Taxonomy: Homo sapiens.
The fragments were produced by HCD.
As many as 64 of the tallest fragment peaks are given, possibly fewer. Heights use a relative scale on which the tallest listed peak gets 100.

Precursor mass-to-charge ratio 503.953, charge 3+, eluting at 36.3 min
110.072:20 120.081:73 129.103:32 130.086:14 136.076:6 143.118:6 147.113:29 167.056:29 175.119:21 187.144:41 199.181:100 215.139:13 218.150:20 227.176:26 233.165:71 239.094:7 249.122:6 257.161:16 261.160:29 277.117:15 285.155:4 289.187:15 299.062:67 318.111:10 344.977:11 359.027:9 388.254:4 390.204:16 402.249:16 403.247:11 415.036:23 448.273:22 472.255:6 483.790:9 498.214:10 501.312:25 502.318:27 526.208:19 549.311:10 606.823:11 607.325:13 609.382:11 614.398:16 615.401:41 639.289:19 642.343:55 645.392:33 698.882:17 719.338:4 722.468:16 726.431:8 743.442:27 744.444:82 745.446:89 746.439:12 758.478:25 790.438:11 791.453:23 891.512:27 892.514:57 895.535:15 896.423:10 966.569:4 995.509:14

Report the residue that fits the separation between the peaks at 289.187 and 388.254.
The observed gap, 99.067, agrees with the residue mass of valine (V), 99.068.

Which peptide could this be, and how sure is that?
LLADMAHISGLVAAK (confidence 0.99)

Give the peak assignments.
ion	m/z
a2	199.181
y13^2+	642.343
y7	645.392
y1-H2O	129.103
y1	147.113
b2	227.176
y8	758.478
y9^2+	448.273
immonium H	110.072
y2	218.150
y14^2+	698.882
y9	895.535
y3	289.187
y1-NH3	130.086
y12^2+ isotope	607.325
y12^2+	606.823
y11^2+	549.311
internal ADM	318.111
y10^2+	483.790
y4	388.254
y10	966.569